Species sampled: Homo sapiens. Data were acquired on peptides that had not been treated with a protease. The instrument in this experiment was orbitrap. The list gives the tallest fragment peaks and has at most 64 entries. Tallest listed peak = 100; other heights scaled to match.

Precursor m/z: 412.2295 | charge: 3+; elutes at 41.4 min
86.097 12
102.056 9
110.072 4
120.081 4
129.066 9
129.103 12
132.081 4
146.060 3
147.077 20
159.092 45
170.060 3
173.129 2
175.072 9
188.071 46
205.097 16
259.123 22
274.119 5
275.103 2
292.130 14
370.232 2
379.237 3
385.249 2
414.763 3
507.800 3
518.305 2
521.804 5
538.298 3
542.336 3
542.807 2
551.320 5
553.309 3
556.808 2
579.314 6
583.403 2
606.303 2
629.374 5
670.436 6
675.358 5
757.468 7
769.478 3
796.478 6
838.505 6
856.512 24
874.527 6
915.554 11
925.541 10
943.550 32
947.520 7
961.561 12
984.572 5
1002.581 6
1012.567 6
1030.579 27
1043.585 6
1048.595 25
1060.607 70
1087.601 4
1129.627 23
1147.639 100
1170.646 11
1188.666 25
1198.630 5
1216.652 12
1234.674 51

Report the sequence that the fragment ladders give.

Precursor record: m/z 412.2295 | charge 3+ | neutral mass 1233.667 Da.

The y series is read from the C-terminus and starts from water plus a proton (19.018):
y1 205.097: +186.079 = W
y2 292.130: +87.033 = S
y4 606.303: +314.173 = a gap consistent with K + W
y ion 947.520: +341.217 = a gap, not read here
y ion 1060.607: +113.087 = L/I
y ion 1147.639: +87.032 = S
Interval from the last y ion to the full peptide (MH+): 87.03 = S

The b series goes from the N-terminus, and its starting value is a proton (1.007):
b2 175.072: +174.065 = a gap consistent with A + C, or S + S
b ion 629.374: +454.302 = a gap, not read here
b ion 757.468: +128.094 = K
b ion 943.550: +186.082 = W
b ion 1030.579: +87.029 = S
Mass difference, last b ion to MH+ minus H2O: 186.08 = W

Together the steps give SSL<341.217>KWSW, with each open stretch written as its mass. L = Leu or Ile.

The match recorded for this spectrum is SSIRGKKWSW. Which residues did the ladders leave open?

The gap of 341.217 is RGK, calculated 341.218.
The whole peptide comes to 1233.662 Da, against 1233.667 measured.

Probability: 0.99
Identified fragments: 1147.639: y9, 1060.607: y8, 1234.674: prec, 159.092: immonium W, 943.550: b8, 1030.579: b9, 1129.627: y9-H2O, 147.077: a2, 205.097: y1, 292.130: y2, 86.097: immonium L/I, 915.554: a8, 925.541: b8-H2O, 175.072: b2, 947.520: y7, 757.468: b7, 1012.567: b9-H2O, 1002.581: a9, 1043.585: y8-NH3, 521.804: y8-H2O²⁺, 629.374: b6, 274.119: y2-H2O, 379.237: b7²⁺, 606.303: y4, 370.232: b7-H2O²⁺